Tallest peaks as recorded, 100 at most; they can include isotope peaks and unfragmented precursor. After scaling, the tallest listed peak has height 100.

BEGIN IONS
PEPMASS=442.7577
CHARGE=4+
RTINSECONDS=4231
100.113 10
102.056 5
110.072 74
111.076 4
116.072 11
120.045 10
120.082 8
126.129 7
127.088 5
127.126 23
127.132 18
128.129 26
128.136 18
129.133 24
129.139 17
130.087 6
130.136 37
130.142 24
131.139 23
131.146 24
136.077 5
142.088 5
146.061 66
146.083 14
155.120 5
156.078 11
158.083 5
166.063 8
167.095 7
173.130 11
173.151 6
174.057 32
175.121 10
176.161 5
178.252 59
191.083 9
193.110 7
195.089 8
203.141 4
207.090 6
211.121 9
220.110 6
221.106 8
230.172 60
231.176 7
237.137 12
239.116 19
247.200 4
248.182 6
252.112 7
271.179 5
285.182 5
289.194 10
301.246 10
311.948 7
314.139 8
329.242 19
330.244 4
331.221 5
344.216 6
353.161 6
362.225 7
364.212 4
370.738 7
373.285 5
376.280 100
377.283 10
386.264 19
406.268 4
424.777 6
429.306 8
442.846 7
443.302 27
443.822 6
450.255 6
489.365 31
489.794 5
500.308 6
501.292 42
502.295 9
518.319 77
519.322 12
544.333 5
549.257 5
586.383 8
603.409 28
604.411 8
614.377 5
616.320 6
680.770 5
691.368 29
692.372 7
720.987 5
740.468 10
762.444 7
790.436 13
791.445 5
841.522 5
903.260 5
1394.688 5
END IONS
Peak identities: y1 +K(tmt) 376.280 | y2 +L 489.365 | y3 +N 603.409 | y4 +H 740.468 | y4(2+) 370.738 | y5 +T 841.522 | y6(2+) +H 489.794 | b1 +(tmt)-V 329.242 | b2 +G 386.264 | b3 +D 501.292 | b4 +W(kyn) 691.368 | b5 +V 790.436 | y3-17 586.383 | y4-17(2+) 362.225 | a1 301.246 | a5 762.444 | internal THN 353.161 | H immonium 110.072 | cleaved tag 230.172 | tag reporter 126.129 | tag reporter 127.126 | tag reporter 127.132 | tag reporter 128.129 | tag reporter 128.136 | tag reporter 129.133 | tag reporter 129.139 | tag reporter 130.136 | tag reporter 130.142 | tag reporter 131.139 | tag reporter 131.146 | H immonium M+1 111.076 | cleaved tag M+1 231.176 | b1 M+1 330.244 | y1 M+1 377.283 | b3 M+1 502.295 | y3 M+1 604.411 | b4 M+1 692.372 | b5 M+1 791.445
Ranking:
* (tmt)-VGDW(kyn)VHTHNLK(tmt) (prob. 90%)
Modified residues: a TMT 6/10/11-plex tag on the N-terminus, oxidation to kynurenine on W4 and a TMT 6/10/11-plex tag on K11 | Chemical formula: C74[13C]8H128N20[15N]2O21 | Calculated monoisotopic mass: 1766.9833 Da | Taxon: Desulfitobacterium hafniense | Residues the ladder does not order: none

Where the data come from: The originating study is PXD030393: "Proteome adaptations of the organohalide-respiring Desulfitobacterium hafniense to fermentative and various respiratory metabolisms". Species: Desulfitobacterium hafniense DCB-2. Sample conditions: strain: DCB-2; material: cells; extract: OFF-Gel peptide fraction; fraction: 10. Cleaved with trypsin. Peptides were fragmented with HCD and the spectra were recorded on Orbitrap Fusion Lumos.